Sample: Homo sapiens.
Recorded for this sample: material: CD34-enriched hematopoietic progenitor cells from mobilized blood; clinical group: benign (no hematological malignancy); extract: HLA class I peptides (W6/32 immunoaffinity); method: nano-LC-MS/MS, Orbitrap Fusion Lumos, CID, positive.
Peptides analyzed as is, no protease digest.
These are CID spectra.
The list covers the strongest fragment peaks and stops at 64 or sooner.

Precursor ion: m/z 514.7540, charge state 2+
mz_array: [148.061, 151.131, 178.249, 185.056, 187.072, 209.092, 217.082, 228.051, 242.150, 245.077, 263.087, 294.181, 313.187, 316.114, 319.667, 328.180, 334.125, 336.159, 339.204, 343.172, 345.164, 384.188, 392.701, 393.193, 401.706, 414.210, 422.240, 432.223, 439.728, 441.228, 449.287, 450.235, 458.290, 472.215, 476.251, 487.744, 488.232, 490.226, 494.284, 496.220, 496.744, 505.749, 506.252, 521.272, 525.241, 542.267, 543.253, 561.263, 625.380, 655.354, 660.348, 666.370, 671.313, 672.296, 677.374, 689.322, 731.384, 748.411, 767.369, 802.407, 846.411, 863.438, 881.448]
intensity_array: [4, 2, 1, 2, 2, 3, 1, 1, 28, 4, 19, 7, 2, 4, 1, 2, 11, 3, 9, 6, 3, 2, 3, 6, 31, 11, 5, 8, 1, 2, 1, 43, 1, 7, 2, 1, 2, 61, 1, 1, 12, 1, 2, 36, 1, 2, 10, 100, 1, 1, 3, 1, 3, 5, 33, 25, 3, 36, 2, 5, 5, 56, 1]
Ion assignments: 148.061: y1 +E, 263.087: y2 +D, 334.125: y3 +A, 490.226: y4 +R, 561.263: y5 +A, 689.322: y6 +Q, 345.164: y6 2+, 802.407: y7 +L, 401.706: y7 2+, 450.235: y8 2+ +P, 881.448: b8, 441.228: b8 2+, 245.077: y2-H2O, 316.114: y3-H2O, 472.215: y4-H2O, 543.253: y5-H2O, 671.313: y6-H2O, 672.296: y6-NH3, 336.159: y6-H2O 2+, 392.701: y7-H2O 2+, 393.193: y7-NH3 2+, 209.092: b2-H2O, 521.272: b5-H2O, 677.374: b6-H2O, 748.411: b7-H2O, 863.438: b8-H2O, 432.223: b8-H2O 2+, 505.749: prec-H2O 2+, 187.072: int(AD), 242.150: int(LQ), 313.187: int(LQA), 339.204: int(PLQ), 343.172: int(RAD), 414.210: int(ARAD)
Candidates: {"EPLQARADE": "99%"}
Mods: none
Theoretical neutral mass: 1027.4934 Da
Error: +0.0 ppm
Explained intensity: 89%
Bonds covered: 8 of 8
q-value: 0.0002
Precursor neutral mass: 1027.493 Da
Residues whose order the peaks leave open: none